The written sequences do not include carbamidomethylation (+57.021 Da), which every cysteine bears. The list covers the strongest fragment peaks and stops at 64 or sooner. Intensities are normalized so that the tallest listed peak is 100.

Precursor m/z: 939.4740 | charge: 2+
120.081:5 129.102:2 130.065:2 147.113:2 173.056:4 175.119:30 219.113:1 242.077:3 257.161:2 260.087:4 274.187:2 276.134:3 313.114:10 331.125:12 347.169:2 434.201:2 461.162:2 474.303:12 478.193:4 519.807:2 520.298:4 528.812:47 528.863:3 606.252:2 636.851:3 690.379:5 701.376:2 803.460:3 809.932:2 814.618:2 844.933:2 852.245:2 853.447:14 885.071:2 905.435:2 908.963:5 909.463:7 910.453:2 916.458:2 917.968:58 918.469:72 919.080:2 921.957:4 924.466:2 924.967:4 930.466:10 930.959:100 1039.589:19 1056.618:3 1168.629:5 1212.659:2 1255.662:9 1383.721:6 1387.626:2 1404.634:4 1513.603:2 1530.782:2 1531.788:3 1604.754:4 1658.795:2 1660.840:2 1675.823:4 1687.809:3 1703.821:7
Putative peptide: [+43.0058]-ESAFQSEPRISESLVR, fairly high, 90%
Formula: C79H128N24O29
Precursor error: +2.9 ppm
Backbone bonds with an ion: 11 of 15
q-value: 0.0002
Peak identities:
120.081 5 F immonium
129.102 2 unknown
130.065 2 unknown
147.113 2 unknown
173.056 4 b1
175.119 30 y1
219.113 1 internal AF
242.077 3 b2-18
257.161 2 y2-17
260.087 4 b2
274.187 2 y2
276.134 3 internal FQ
313.114 10 b3-18
331.125 12 b3
347.169 2 internal AFQ
434.201 2 internal SAFQ
461.162 2 unknown
474.303 12 y4
478.193 4 b4
519.807 2 y9-18^2
520.298 4 y9-17^2
528.812 47 y9^2
528.863 3 unknown
606.252 2 b5
636.851 3 y11^2
690.379 5 y6
701.376 2 unknown
803.460 3 y7
809.932 2 y14^2
814.618 2 unknown
844.933 2 y15-17^2
852.245 2 unknown
853.447 14 y15^2
885.071 2 unknown
905.435 2 unknown
908.963 5 unknown
909.463 7 unknown
910.453 2 unknown
916.458 2 unknown
917.968 58 unknown
918.469 72 unknown
919.080 2 unknown
921.957 4 unknown
924.466 2 unknown
924.967 4 unknown
930.466 10 p-18^2
930.959 100 p-17^2
1039.589 19 y9-17
1056.618 3 y9
1168.629 5 y10-17
1212.659 2 unknown
1255.662 9 y11-17
1383.721 6 y12-17
1387.626 2 unknown
1404.634 4 b12
1513.603 2 unknown
1530.782 2 y13-17
1531.788 3 y13-17 isotope
1604.754 4 b14
1658.795 2 unknown
1660.840 2 unknown
1675.823 4 a15
1687.809 3 unknown
1703.821 7 b15

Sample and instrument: Cleaved with trypsin. MS instrument: Orbitrap Exploris 480 | fragmentation: HCD.